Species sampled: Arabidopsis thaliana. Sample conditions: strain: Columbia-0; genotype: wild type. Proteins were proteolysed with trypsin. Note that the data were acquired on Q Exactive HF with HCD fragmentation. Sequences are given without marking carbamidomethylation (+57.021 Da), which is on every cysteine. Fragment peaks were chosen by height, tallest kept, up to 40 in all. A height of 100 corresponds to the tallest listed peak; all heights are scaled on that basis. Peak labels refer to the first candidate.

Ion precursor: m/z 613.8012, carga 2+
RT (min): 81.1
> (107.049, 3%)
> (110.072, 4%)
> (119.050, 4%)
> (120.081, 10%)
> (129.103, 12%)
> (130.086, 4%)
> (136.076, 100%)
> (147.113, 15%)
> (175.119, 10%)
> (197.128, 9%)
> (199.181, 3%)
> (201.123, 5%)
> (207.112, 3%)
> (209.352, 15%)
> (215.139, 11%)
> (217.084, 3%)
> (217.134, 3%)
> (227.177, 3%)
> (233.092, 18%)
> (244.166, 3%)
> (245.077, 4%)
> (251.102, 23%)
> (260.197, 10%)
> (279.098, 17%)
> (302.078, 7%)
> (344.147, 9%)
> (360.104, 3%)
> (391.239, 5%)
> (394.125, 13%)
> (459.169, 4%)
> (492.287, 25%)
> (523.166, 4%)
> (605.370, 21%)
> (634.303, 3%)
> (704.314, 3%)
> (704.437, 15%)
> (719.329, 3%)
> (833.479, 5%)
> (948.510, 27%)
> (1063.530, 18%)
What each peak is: y1 at 147.11; y2 at 260.20; y3 at 391.24; y4 at 492.29; y5 at 605.37; y6 at 704.44; y7 at 833.48; y8 at 948.51; y9 at 1063.53; b2 at 279.10; b3 at 394.13; b4 at 523.17; y1-H2O at 129.10; y1-NH3 at 130.09; a2 at 251.10; internal IT-H2O at 197.13; internal IT at 215.14; internal DE-CO at 217.08; internal DE at 245.08; internal DEV at 344.15; internal DDE at 360.10; immonium Y at 136.08
What it could be:
1. YDDEVITMLK, probability 0.99
Modifications: none | Formula: C54H87N11O19S | Precursor error: -1.8 ppm | Bonds covered: 9 of 9 | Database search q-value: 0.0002 | Source protein: Serine protease SPPA, chloroplastic (SPPA, Q9C9C0) | Taxon: Arabidopsis thaliana | Residues the ladder does not order: none